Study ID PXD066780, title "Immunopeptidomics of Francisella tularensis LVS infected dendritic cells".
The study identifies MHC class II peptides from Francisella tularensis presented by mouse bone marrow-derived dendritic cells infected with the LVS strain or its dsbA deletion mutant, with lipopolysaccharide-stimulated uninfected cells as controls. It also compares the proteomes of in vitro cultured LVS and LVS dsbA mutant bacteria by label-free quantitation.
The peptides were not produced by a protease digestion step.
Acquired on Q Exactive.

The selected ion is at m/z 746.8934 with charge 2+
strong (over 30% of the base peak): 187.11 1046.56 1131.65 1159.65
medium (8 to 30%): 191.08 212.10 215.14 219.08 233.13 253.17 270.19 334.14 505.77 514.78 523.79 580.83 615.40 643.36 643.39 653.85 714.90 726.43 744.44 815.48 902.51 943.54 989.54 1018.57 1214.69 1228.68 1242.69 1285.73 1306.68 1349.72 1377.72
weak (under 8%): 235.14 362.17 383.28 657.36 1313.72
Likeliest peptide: IRLPYTASSGLM[+15.9949]AP
Match confidence: near certain
Modified residues: oxidation on M12
Chemical formula: C66H109N17O20S
Theoretical neutral mass: 1491.7756 Da
Share of listed intensity explained: 82%
Taxon: Mus musculus
Observed mass: 1491.772 Da
Residues the ladder does not order: I1-R2, P4-Y5
Assigned peaks:
- y2, 187.11
- internal-M[+15.9949]A-CO, 191.08
- internal-M[+15.9949]A, 219.08
- b2-NH3, 253.17
- b2, 270.19
- y3, 334.14
- internal-PYT, 362.17
- b3, 383.28
- b10-H2O^2, 514.78
- b10^2, 523.79
- a5, 615.40
- b5, 643.39
- b12^2, 653.85
- precursor-CH4SO^2, 714.90
- b6-H2O, 726.43
- b6, 744.44
- b7, 815.48
- b8, 902.51
- b9, 989.54
- a10, 1018.57
- b10, 1046.56
- a11, 1131.65
- b11, 1159.65
- b12-CH4SO, 1242.69
- b12, 1306.68
- b13-CH4SO, 1313.72
- a13, 1349.72
- b13, 1377.72